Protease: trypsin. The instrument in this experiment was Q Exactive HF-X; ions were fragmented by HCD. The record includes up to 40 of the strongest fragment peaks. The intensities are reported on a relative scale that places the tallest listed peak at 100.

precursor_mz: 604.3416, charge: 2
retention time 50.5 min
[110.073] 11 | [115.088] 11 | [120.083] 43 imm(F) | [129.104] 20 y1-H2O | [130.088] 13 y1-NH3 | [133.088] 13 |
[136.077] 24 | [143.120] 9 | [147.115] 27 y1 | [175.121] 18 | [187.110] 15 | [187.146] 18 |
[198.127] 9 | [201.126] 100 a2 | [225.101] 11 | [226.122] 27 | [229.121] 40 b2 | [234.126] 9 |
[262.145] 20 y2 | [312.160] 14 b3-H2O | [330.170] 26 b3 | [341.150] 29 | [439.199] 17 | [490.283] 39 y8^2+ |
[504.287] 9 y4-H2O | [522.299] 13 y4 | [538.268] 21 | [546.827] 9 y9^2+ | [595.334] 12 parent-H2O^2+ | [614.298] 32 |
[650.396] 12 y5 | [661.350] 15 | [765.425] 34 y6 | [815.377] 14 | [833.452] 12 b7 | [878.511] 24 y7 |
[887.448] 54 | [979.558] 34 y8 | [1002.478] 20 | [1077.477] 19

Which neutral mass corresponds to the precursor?
1206.669 Da, found by subtracting 1.00728 from the m/z and multiplying the difference by 2.

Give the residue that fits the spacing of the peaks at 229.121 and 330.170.
A gap of 101.049 fits threonine (T), residue mass 101.048.

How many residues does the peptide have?
The peptide is 10 residues long.

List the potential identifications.
DLTIDKFIDK
Match confidence: almost certain, 99%
Further peaks fit a co-eluting peptide: DVSHVYNFDIPQDPESYVHR [z=4] - y1 at 175.121, b4 at 439.199, b5 at 538.268, y5 at 661.350, b7 at 815.377, y7 at 887.448, y8 at 1002.478, b9 at 1077.477